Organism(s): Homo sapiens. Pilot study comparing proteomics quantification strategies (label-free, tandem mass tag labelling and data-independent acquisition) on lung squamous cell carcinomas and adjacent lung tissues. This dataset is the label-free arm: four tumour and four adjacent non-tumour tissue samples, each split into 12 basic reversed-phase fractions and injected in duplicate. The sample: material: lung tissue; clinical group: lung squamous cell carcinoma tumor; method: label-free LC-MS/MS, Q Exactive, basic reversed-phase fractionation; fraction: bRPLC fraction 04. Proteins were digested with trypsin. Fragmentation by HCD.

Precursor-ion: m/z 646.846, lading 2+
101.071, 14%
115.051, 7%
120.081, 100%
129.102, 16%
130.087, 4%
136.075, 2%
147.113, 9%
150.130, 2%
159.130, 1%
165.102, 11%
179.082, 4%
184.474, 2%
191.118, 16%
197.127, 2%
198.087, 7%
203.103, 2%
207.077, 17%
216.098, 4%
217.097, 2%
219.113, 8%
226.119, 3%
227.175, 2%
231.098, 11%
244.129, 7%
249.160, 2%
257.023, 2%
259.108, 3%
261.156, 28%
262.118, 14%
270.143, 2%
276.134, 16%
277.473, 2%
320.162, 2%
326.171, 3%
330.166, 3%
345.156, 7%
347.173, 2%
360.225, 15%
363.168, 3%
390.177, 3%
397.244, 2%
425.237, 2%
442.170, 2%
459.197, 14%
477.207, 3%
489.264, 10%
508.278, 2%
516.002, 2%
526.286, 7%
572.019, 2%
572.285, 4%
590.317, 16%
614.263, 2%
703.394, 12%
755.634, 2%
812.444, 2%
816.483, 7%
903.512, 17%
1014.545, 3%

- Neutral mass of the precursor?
  Subtract 1.00728 from the m/z and multiply the result by 2: 1291.677 Da.

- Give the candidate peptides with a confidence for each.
  [Carbamyl]-AFQSLLTEVNK (0.99)

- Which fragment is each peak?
  147.113: y(1)
261.156: y(2)
360.225: y(3)
489.264: y(4)
590.317: y(5)
703.394: y(6)
816.483: y(7)
903.512: y(8)
115.051: b(1)
262.118: b(2)
390.177: b(3)
477.207: b(4)
129.102: y(1)-H2O
130.087: y(1)-NH3
244.129: y(2)-NH3
459.197: b(4)-H2O
572.285: b(5)-H2O
1014.545: b(9)-H2O
198.087: int. QS-H2O
203.103: int. TE-CO
216.098: int. QS
227.175: int. LL
231.098: int. TE
276.134: int. FQ
330.166: int. TEV
345.156: int. FQS-H2O
363.168: int. FQS
101.071: immonium Q
120.081: immonium F

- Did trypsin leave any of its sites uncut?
  None present.

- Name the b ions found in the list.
  b1, b2, b3 and b4.